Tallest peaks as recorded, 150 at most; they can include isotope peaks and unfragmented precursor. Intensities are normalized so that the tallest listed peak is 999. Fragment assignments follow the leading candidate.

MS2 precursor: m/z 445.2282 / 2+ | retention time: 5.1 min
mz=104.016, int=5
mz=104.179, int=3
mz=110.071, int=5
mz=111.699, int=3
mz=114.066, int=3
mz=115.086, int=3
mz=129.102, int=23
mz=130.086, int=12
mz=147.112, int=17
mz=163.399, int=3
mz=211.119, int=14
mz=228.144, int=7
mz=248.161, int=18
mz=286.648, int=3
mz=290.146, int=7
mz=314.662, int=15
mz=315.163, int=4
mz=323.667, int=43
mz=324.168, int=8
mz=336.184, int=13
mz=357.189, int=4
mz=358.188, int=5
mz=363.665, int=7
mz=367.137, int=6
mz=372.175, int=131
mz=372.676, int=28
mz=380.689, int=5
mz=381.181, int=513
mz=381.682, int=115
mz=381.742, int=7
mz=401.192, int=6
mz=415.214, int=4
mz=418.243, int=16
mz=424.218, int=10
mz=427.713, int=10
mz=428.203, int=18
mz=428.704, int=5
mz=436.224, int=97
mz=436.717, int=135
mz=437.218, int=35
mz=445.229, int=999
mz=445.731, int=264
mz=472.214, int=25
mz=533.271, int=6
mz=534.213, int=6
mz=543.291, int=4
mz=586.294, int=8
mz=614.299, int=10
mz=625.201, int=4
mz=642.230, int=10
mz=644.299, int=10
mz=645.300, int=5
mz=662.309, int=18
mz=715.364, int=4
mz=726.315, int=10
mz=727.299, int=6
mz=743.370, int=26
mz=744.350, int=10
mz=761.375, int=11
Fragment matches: 147.112 y1 | 418.243 y3 | 533.271 y4 | 662.309 y5 | 228.144 b2 | 357.189 b3 | 472.214 b4 | 314.662 b5(2+) | 372.175 b6(2+) | 129.102 y1-H2O | 130.086 y1-NH3 | 644.299 y5-H2O | 401.192 y6-NH3(2+) | 211.119 b2-NH3 | 726.315 b6-NH3 | 363.665 b6-NH3(2+) | 436.224 parent-H2O(2+) | 436.717 parent-NH3(2+) | 445.229 parent(2+) | 315.163 b5(2+) iso1 | 372.676 b6(2+) iso1 | 437.218 parent-NH3(2+) iso1 | 445.731 parent(2+) iso1 | 645.300 y5-H2O iso1
Rank 1: AREDRDK 99%
Mods: none; Explained intensity: 67%; Bonds covered: 5 of 6; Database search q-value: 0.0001; Protein: Uncharacterized protein (Amuc_1473, B2UL22); Protein positions: 387-393; Neutral mass: 888.442 Da; Residues the ladder does not order: A1-R2

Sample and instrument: Sampled organism(s): Akkermansia muciniphila ATCC BAA-835. Proteolysis: trypsin. Fragment spectra were generated by HCD and measured on Orbitrap Exploris 480.